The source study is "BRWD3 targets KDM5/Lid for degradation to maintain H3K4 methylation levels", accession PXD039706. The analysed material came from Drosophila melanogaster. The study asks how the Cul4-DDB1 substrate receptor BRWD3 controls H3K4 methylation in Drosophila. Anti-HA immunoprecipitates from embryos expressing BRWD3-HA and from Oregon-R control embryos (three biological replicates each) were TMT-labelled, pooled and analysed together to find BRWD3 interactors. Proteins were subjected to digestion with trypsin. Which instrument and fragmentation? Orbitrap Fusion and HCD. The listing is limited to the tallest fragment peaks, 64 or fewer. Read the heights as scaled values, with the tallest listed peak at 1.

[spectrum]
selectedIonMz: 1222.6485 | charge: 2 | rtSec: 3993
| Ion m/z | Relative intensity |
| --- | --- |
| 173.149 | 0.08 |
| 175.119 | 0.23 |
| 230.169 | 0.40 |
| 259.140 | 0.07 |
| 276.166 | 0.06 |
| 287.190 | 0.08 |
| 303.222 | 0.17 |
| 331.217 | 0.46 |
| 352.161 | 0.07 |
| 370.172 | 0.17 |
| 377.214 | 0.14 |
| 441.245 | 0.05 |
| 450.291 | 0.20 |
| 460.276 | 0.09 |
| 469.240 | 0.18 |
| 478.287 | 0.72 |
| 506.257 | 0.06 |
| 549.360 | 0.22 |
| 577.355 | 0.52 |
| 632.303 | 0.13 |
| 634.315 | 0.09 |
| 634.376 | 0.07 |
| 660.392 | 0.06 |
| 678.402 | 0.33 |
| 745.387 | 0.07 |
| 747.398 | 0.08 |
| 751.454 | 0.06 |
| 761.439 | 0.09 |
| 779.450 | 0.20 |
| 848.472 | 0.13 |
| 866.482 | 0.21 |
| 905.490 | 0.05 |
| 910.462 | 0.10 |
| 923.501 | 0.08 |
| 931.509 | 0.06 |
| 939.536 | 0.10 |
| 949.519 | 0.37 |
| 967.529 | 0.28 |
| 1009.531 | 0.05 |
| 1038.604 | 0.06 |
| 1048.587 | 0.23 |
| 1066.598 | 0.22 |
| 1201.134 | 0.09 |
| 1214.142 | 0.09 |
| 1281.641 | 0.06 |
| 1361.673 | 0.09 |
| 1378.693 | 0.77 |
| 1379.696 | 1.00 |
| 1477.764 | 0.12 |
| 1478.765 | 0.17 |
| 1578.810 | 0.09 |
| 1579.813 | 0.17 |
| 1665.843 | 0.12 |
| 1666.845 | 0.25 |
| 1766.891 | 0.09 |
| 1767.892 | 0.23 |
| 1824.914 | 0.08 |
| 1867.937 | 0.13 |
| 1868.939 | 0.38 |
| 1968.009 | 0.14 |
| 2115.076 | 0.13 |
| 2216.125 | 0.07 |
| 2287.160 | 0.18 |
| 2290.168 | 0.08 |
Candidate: [TMT6plex]-TFVTTSTVPGSQVYIQETTR (99%)
Molecular formula: C105[13C]4H175N26[15N]O36
Error: +1.1 ppm
Intensity explained: 83%
Organism: Drosophila melanogaster
Ion assignments: y12 isotope at 1379.696 | y12 at 1378.693 | b2 at 478.287 | b3 at 577.355 | b1 at 331.217 | whole tag at 230.169 | b7-18 at 949.519 | b4 at 678.402 | b7 at 967.529 | y15 isotope at 1666.845 | b8-18 at 1048.587 | y1 at 175.119 | b8 at 1066.598 | a3 at 549.360 | b6 at 866.482 | a2 at 450.291 | b5 at 779.450 | int PGSQV at 469.240 | y13 isotope at 1478.765 | int PGSQ at 370.172 | a1 at 303.222 | y14 isotope at 1579.813 | y3 at 377.214 | y17 at 1867.937 | b6-18 at 848.472 | int PGSQVY at 632.303 | y15 at 1665.843 | y13 at 1477.764 | y7 at 910.462 | a7 at 939.536 | y14 at 1578.810 | y16 at 1766.891 | precursor-17^2 at 1214.142 | y12-17 at 1361.673 | y5 at 634.315 | b2-18 at 460.276 | b5-18 at 761.439 | y6 at 747.398 | y2-17 at 259.140 | b4-18 at 660.392 | y2 at 276.166 | y11 at 1281.641 | y4 at 506.257 | a5 at 751.454 | a8 at 1038.604 | y8 at 1009.531